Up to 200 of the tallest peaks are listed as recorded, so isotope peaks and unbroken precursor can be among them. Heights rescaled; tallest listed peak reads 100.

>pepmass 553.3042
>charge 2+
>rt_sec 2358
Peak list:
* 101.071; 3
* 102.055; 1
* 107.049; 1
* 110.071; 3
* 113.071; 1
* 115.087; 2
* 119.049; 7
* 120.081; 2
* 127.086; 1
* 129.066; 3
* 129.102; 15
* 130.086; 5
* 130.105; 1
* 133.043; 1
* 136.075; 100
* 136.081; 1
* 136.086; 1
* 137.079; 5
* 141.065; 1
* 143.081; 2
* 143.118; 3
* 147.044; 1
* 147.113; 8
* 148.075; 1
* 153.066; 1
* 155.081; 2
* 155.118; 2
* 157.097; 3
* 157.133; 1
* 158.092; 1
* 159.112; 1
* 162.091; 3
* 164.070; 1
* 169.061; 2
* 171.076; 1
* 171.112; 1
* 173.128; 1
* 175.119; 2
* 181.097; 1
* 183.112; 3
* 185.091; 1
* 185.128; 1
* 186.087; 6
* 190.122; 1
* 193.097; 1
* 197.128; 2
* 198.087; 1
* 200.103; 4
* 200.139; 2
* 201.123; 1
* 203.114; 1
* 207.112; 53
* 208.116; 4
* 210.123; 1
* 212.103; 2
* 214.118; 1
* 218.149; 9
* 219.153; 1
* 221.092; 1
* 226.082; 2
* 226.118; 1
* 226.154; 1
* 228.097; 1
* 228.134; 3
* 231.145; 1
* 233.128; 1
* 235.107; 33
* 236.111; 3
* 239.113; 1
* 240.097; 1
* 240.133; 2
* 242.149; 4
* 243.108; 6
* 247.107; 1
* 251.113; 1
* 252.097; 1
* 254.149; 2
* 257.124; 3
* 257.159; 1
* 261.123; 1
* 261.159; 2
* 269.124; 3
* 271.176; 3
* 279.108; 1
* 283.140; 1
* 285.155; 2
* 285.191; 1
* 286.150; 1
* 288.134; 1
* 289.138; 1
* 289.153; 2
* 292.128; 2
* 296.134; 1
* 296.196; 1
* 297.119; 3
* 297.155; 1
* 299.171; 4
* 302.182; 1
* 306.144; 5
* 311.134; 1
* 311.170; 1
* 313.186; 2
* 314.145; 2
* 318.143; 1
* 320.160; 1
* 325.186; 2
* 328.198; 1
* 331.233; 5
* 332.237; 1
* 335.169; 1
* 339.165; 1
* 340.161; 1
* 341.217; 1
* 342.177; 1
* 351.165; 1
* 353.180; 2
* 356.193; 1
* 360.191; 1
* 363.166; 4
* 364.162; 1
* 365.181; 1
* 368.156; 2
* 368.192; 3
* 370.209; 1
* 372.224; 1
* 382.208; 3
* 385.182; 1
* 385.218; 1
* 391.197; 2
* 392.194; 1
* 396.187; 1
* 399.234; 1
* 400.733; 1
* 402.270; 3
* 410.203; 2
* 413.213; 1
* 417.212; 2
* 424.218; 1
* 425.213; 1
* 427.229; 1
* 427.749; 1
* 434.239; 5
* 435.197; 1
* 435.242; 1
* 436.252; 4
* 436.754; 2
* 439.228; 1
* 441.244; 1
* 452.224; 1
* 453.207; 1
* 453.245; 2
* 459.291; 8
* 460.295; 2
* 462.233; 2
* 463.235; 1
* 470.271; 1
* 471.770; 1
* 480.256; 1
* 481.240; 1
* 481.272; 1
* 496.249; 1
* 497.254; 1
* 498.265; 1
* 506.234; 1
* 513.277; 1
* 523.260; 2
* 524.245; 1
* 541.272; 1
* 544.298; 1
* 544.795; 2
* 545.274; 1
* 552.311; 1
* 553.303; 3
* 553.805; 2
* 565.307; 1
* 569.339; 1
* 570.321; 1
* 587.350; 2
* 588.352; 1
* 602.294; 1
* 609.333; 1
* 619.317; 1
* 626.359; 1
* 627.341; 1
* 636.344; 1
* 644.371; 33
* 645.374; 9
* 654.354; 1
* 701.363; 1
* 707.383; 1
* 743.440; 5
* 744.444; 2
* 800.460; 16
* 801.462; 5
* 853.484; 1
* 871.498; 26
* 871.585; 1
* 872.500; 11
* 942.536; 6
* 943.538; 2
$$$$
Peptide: YAAGVGQGALAK, confident
Backbone bonds with an ion: 11 of 11; Order not shown by the fragments: none
Peak labels: 147.113 y1+ | 218.149 y2+ | 331.233 y3+ | 402.270 y4+ | 459.291 y5+ | 587.350 y6+ | 644.371 y7+ | 743.440 y8+ | 372.224 y8++ | 800.460 y9+ | 400.733 y9++ | 871.498 y10+ | 436.252 y10++ | 942.536 y11+ | 471.770 y11++ | 235.107 b2+ | 306.144 b3+ | 363.166 b4+ | 462.233 b5+ | 129.102 y1-H2O+ | 130.086 y1-NH3+ | 200.139 y2-H2O+ | 201.123 y2-NH3+ | 570.321 y6-NH3+ | 627.341 y7-NH3+ | 288.134 b3-H2O+ | 207.112 a2+ | 335.169 a4+ | 434.239 a5+ | 544.298 precursor-H2O++ | 553.303 precursor++ | 115.087 int. AA-CO | 129.066 int. AG | 143.081 int. AA | 157.097 int. GV | 157.133 int. AL-CO | 158.092 int. GQ-CO | 185.128 int. AL | 186.087 int. GQ | 200.103 int. AAG | 214.118 int. GVG | 228.134 int. AGV | 242.149 int. GAL | 243.108 int. GQG | 257.124 int. QGA | 285.155 int. VGQ | 299.171 int. AAGV | 313.186 int. GALA | 314.145 int. GQGA | 342.177 int. GVGQ | 370.209 int. QGAL | 101.071 immonium Q | 136.075 immonium Y | 130.105 y1-H2O+ iso1 | 137.079 immonium Y iso1 | 208.116 a2+ iso1 | 219.153 y2+ iso1 | 236.111 b2+ iso1 | 332.237 y3+ iso1 | 435.242 a5+ iso1 | 436.754 y10++ iso1 | 460.295 y5+ iso1 | 463.235 b5+ iso1 | 553.805 precursor++ iso1 | 588.352 y6+ iso1 | 645.374 y7+ iso1 | 744.444 y8+ iso1 | 801.462 y9+ iso1 | 872.500 y10+ iso1 | 943.538 y11+ iso1

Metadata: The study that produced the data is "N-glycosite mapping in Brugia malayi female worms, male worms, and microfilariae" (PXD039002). Sample from Brugia malayi. Experimental condition: material: microfilariae; time: microfilariae; treatment: PNGase F deglycosylation in 18O water; extract: total tryptic peptides (no enrichment). Proteins were subjected to digestion with trypsin. Setup: Q Exactive, HCD.